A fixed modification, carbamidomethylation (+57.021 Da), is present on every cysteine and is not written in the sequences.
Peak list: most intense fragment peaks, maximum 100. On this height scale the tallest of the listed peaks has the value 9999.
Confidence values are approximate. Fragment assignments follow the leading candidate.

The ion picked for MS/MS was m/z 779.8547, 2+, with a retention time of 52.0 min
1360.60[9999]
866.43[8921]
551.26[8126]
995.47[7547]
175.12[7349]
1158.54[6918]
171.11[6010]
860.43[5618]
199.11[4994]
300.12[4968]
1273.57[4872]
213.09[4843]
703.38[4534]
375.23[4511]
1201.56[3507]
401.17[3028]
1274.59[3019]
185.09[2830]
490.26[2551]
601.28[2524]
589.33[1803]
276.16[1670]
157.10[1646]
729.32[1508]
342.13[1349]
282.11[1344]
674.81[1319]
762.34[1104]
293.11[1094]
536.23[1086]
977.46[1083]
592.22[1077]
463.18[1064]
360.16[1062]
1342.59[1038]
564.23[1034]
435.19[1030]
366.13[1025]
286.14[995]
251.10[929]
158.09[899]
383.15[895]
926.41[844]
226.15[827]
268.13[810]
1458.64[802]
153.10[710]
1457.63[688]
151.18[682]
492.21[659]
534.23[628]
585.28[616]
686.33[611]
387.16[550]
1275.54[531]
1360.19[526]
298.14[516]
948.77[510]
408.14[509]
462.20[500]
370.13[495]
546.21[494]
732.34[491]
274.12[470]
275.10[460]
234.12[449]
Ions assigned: 175.12 (y1 +R), 276.16 (y2 +T), 375.23 (y3 +V), 490.26 (y4 +D), 589.33 (y5 +V), 703.38 (y6 +N), 866.43 (y7 +Y), 995.47 (y8 +E), 1158.54 (y9 +Y), 1273.57 (y10 +D), 1360.60 (y11 +S), 1457.63 (y12 +P), 729.32 (y12^2), 199.11 (b2 +TP), 286.14 (b3 +S), 401.17 (b4 +D), 564.23 (b5 +Y), 158.09 (y1-NH3), 977.46 (y8-H2O), 1342.59 (y11-H2O), 268.13 (b3-H2O), 383.15 (b4-H2O), 546.21 (b5-H2O), 171.11 (a2), 536.23 (a5), 157.10 (internal-PS-CO), 185.09 (internal-PS), 282.11 (internal-PSD-H2O), 293.11 (internal-YE), 300.12 (internal-PSD), 366.13 (internal-SDY), 408.14 (internal-DYE), 463.18 (internal-PSDY), 492.21 (internal-YNVD), 592.22 (internal-PSDYE), 1458.64 (y12 M+1)
Likeliest peptide: TPSDYEYNVDVTR 99%
Theoretical neutral mass: 1557.6947 Da; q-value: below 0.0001; Species: Cupriavidus metallidurans; Order not fixed by the main ion series: none

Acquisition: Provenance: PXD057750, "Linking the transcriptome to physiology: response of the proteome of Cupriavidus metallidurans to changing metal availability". Sample species: Cupriavidus metallidurans CH34. Experimental condition: medium: Tris-buffered mineral salt medium with sodium gluconate. Protein cleavage by trypsin. Recorded with HCD fragmentation (instrument: Orbitrap Exploris 480).